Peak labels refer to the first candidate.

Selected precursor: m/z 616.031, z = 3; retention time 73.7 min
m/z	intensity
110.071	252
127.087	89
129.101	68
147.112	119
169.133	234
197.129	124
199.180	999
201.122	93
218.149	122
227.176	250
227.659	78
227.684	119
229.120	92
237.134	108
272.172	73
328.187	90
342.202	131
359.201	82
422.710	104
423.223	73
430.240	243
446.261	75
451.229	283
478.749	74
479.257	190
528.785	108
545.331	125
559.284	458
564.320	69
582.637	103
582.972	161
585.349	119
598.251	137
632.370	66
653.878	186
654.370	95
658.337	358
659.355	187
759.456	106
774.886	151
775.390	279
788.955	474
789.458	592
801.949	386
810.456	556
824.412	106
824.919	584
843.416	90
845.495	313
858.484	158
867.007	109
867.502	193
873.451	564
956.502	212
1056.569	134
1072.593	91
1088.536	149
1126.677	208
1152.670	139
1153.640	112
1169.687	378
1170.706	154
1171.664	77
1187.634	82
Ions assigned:
199.180	a2
810.456	y15^2
801.949	y15-NH3^2
1169.687	y11
845.495	b8
451.229	internal DVVH
110.071	immonium H
227.176	b2
867.502	y16^2+i
653.878	y12^2
858.484	y16-NH3^2
1152.670	y11-NH3
342.202	b3
545.331	y5
218.149	y2
585.349	y11^2
147.112	y1
867.007	y16^2
759.456	y7
201.122	y2-NH3
328.187	internal LDV
1171.664	b11-NH3
446.261	y4
129.101	y1-H2O
Candidates:
1. LLDVVHPAAK[+43.0058]TLVDIAK: 90%
PTMs: carbamylation on K10
Formula: C84H144N22O24
Monoisotopic mass: 1845.0724 Da
Cleavages seen: 11 of 16
Protein: T-complex protein 1 subunit eta (CCT7, Q99832)
Protein's organism: Homo sapiens
Neutral mass: 1845.071 Da

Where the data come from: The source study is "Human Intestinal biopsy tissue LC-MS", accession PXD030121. The specimen is from Homo sapiens. Sample details: material: colon biopsy tissue; clinical group: severe ulcerative colitis; treatment: none (no infliximab history). Cleavage enzyme: trypsin. Which instrument and fragmentation? Orbitrap Exploris 480 and HCD.